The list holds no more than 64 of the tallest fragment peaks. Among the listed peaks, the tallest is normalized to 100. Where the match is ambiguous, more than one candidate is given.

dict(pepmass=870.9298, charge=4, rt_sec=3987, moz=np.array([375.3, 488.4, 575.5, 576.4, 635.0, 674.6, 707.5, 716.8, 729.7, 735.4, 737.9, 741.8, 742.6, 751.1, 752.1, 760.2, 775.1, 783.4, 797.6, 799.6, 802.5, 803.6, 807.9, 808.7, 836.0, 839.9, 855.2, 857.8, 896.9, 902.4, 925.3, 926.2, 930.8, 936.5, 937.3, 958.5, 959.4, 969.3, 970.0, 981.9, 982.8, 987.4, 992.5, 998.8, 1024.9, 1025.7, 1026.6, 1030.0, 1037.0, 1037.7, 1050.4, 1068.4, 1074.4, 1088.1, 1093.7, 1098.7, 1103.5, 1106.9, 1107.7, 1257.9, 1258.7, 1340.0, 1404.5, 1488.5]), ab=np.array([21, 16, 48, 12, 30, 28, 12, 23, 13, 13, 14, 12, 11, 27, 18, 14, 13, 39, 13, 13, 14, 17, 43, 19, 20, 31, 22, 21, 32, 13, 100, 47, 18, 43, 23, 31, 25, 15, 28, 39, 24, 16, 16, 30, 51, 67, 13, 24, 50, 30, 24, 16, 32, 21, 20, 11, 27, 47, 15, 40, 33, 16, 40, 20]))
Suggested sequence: TTIDLTHEDNQYSIGN[Deamidated]LRPDTEYEVSLISR - 0.60 / TTIDLTHEDN[Deamidated]QYSIGNLRPDTEYEVSLISR - 0.15 / TTIDLTHEDNQ[Deamidated]YSIGNLRPDTEYEVSLISR - 0.05 / none of these - 0.20
These differ only in where the modification sits.
Annotation, taking the likeliest candidate: y3 at 375.3; y4 at 488.4; y5 at 575.5; y5 iso1 at 576.4; b11²⁺ at 635.0; y6 at 674.6; y7 at 803.6; b15-H2O²⁺ at 836.0; y15²⁺ at 896.9; b16²⁺ at 902.4; y16²⁺ at 925.3; b24³⁺ at 936.5; y17²⁺ at 981.9; b26³⁺ at 998.8; y18²⁺ at 1025.7; b18²⁺ at 1037.0; y28³⁺ at 1093.7; y19²⁺ at 1106.9; b22²⁺ at 1257.9; b23²⁺ at 1340.0; b24²⁺ at 1404.5

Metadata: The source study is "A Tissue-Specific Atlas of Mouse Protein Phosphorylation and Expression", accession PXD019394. Derived from Mus musculus. Conditions of this sample: run type: fraction series; material: brain; extract: whole proteome, in-gel tryptic digest; fraction: 2. Cleaved with trypsin. Instrument: LTQ Orbitrap, CID. Low-resolution MS/MS; allow 0.5 m/z on fragment masses.